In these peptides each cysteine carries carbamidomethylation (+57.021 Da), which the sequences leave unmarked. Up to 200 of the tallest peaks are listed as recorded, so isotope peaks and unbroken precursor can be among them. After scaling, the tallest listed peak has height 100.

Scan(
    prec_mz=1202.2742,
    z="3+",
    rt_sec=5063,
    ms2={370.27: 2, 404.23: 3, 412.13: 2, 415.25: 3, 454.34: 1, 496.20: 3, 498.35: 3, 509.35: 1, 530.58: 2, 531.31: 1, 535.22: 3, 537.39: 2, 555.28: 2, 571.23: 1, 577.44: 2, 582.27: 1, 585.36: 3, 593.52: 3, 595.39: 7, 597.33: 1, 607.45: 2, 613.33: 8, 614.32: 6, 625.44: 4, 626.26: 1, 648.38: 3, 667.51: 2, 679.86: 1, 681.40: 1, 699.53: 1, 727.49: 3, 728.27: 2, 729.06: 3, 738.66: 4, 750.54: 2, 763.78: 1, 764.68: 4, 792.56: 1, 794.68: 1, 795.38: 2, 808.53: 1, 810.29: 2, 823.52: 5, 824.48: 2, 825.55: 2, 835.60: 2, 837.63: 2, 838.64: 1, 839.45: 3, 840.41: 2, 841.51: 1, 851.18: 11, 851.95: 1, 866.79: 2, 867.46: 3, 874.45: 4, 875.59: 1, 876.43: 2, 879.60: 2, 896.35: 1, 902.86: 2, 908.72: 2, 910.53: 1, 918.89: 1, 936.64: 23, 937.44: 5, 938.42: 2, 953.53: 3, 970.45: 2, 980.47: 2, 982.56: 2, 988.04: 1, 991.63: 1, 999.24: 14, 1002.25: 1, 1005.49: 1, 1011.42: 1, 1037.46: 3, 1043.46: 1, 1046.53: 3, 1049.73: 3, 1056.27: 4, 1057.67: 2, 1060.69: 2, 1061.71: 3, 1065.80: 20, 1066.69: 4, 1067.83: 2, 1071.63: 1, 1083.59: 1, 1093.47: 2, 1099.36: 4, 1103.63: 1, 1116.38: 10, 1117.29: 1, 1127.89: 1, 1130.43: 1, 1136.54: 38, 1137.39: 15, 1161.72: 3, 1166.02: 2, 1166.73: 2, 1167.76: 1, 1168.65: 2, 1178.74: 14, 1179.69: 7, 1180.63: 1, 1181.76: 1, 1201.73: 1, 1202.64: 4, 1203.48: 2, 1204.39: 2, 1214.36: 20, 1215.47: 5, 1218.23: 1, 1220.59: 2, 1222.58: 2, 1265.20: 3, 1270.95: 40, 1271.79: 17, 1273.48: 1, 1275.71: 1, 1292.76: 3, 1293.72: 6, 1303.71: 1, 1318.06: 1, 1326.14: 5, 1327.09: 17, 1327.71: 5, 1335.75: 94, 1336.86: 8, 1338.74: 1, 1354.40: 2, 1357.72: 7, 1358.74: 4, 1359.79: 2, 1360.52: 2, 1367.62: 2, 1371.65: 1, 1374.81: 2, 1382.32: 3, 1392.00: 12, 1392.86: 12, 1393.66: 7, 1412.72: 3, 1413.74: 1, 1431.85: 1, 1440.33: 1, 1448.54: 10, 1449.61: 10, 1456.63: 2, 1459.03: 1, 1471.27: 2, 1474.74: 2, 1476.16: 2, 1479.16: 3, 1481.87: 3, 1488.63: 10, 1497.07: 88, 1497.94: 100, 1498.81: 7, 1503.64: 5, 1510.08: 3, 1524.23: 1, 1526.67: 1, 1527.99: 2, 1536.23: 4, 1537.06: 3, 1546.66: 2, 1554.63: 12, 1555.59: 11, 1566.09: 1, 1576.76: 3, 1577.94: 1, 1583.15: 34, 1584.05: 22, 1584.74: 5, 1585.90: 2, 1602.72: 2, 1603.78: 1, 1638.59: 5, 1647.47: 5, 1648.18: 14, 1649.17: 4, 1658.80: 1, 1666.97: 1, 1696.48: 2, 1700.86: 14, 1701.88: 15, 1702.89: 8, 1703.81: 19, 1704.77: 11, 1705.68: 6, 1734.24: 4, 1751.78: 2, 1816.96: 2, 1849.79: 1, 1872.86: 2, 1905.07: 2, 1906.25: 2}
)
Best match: VVLEGDPLIELPVTGAEGDPFVHCGEILLMDNR
Reliability: 99%
Other candidates: nothing close
Molecular formula: C159H254N40O51S2
Explained intensity: 39%
Bond coverage: 17 of 32
Protein: Fungal lipase-type domain-containing protein (Tb09.211.4580, Q38D50)
Residues: 348-380
Protein's organism: Trypanosoma brucei
Neutral mass: 3603.801 Da
Ion assignments:
| m/z | ion |
|---|---|
| 404.23 | y3+ +DNR |
| 535.22 | y4+ +M |
| 648.38 | y5+ +L |
| 874.45 | y7+ +IL |
| 1357.72 | y11+ |
| 1700.86 | y14+ +PFV |
| 851.18 | y14++ |
| 1116.38 | y20++ |
| 1214.36 | y22++ +PV |
| 1270.95 | y23++ +L |
| 1392.00 | y25++ +IE |
| 1448.54 | y26++ +L |
| 1497.07 | y27++ +P |
| 1554.63 | y28++ +D |
| 1583.15 | y29++ +G |
| 1647.47 | y30++ +E |
| 1703.81 | y31++ +L |
| 1136.54 | y31+++ |
| 498.35 | b5+ |
| 613.33 | b6+ +D |
| 823.52 | b8+ +PL |
| 936.64 | b9+ +I |
| 1178.74 | b11+ +EL |
| 1905.07 | b19+ |
| 595.39 | b6-H2O+ |
| 1065.80 | y19++ or b10+ |
| 824.48 | b8+ isotope |
| 875.59 | y7+ isotope |
| 937.44 | b9+ isotope |
| 1179.69 | b11+ isotope |
| 1358.74 | y11+ isotope |
| 1701.88 | y14+ isotope |
| 1906.25 | b19+ isotope |

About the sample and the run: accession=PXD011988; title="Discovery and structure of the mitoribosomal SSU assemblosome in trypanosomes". Species sampled: Trypanosoma brucei brucei TREU927. Conditions of this sample: strain: TREU927; material: affinity-purified mitoribosomal small subunit assembly intermediate. Protease used: trypsin. Spectrometer: LTQ Orbitrap Elite. Fragments were measured at unit resolution, so match them within 0.5 m/z.